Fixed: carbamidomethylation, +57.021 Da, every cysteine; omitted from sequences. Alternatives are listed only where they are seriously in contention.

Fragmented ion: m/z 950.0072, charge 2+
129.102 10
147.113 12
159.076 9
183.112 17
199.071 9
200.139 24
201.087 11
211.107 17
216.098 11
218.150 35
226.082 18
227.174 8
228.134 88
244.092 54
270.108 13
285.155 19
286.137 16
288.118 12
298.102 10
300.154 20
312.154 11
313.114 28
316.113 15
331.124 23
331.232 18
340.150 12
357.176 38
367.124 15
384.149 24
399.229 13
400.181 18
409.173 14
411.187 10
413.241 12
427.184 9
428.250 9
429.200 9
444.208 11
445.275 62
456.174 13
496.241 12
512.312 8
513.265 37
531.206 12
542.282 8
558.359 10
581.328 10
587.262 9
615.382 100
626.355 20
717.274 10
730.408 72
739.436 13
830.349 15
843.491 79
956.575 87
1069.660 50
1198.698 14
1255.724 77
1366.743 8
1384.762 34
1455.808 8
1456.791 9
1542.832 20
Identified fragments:
147.113	y1 +K
218.150	y2 +A
331.232	y3 +I
445.275	y4 +N
558.359	y5 +I
615.382	y6 +G
730.408	y7 +D
843.491	y8 +I
956.575	y9 +I
1069.660	y10 +I
1198.698	y11 +E
1255.724	y12 +G
1384.762	y13 +E
1455.808	y14 +A
1542.832	y15 +S
228.134	b2 +IN
357.176	b3 +E
444.208	b4 +S
830.349	b8
129.102	y1-H2O
428.250	y4-NH3
1366.743	y13-H2O
211.107	b2-NH3
340.150	b3-NH3
427.184	b4-NH3
200.139	a2
159.076	int. SA
201.087	int. AE
216.098	int. NE-CO
226.082	int. NE-H2O
227.174	int. II
244.092	int. NE
270.108	int. ESA-H2O
285.155	int. GIN
286.137	int. IDG
288.118	int. ESA
298.102	int. EGE-H2O
300.154	int. GEI
313.114	int. NES-H2O
316.113	int. EGE
331.124	int. NES
400.181	int. DGIN
413.241	int. GEII
429.200	int. EGEI
Candidate: INESAEGEIIIDGINIAK [secure]
Modifications: none
Calculated mass: 1897.9997 Da
Mass error: +0.1 ppm
Matched intensity: 82%
Cleavages seen: 16 of 17
Precursor neutral mass: 1898.000 Da
Residues whose order the peaks leave open: I1-N2

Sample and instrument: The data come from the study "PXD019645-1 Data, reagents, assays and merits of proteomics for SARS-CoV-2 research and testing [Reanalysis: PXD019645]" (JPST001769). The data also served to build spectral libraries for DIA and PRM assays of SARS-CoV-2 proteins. Digestion: trypsin. MS used: Orbitrap Fusion Lumos.